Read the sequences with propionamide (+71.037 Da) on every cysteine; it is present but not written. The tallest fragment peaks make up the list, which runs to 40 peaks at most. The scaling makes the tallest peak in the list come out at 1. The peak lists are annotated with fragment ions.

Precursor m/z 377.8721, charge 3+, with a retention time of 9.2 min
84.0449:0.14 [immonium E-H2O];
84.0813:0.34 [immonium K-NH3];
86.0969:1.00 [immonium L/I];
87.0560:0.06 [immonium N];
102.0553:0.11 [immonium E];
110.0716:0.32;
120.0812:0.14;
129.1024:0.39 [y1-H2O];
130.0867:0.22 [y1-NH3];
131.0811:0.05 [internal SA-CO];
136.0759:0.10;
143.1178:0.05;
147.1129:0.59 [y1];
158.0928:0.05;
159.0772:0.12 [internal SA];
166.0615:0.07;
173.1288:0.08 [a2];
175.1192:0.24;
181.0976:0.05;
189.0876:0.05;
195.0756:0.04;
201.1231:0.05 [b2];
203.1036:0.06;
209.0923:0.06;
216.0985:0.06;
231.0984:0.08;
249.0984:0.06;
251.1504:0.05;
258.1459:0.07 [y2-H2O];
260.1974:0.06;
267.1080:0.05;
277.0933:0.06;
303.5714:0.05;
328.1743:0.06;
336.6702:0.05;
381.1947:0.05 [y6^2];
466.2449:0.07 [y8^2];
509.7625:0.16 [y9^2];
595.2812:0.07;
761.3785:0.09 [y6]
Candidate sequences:
  LSAVNKDQEK 90%
Formula: C47H82N14O18
Monoisotopic mass: 1130.5932 Da
Explained intensity: 65%
Bonds covered: 4 of 9
Source protein: Tax1-binding protein 1 homolog (TAX1BP1, Q2KJE0)
Location: 414-423
Species: Bos taurus
Measured neutral mass: 1130.594 Da
Residues whose order the peaks leave open: A3-V4, N5-E9

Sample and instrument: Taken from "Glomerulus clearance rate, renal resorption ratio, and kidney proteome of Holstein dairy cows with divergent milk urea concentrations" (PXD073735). Organism of origin: Bos taurus. Conditions of this sample: strain: German Holstein; material: kidney cortex and medulla; medium: total mixed ration, 15% crude protein. The peptides come from proteins digested with trypsin. MS/MS acquired on Q Exactive HF.